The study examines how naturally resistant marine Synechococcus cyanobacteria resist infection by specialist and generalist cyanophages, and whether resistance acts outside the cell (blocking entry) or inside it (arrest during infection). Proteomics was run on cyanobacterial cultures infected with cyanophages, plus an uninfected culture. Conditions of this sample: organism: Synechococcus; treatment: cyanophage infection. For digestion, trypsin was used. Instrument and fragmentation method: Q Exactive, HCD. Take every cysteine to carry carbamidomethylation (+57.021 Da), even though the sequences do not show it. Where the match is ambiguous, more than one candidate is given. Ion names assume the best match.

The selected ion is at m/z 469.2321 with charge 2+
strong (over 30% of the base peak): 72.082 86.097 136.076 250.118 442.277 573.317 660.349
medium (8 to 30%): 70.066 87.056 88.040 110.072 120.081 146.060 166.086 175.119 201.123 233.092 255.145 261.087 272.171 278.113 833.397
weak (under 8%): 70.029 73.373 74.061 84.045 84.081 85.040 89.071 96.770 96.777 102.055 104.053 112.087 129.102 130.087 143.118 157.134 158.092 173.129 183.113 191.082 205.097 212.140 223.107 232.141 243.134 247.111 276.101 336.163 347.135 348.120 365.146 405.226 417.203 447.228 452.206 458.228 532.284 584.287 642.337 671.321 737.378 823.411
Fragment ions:
y1 175.119
y2 272.171
y4 442.277
y5 573.317
y6 660.349
y7 823.411
b2 278.113
b3 365.146
y1-NH3 158.092
y2-NH3 255.145
y6-H2O 642.337
b2-NH3 261.087
b3-H2O 347.135
b3-NH3 348.120
a1 87.056
a2 250.118
internal SMG 276.101
P immonium 70.066
L/I immonium 86.097
M immonium 104.053
R-NH3 immonium 112.087
Y immonium 136.076
Peptide matches:
1) NYSMGLPR: near certain
Modifications: none
Elemental formula: C40H64N12O12S
Matched intensity: 65%
Bonds covered: 6 of 7
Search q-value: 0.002
Observed mass: 936.450 Da
Order not fixed by the main ion series: G5-L6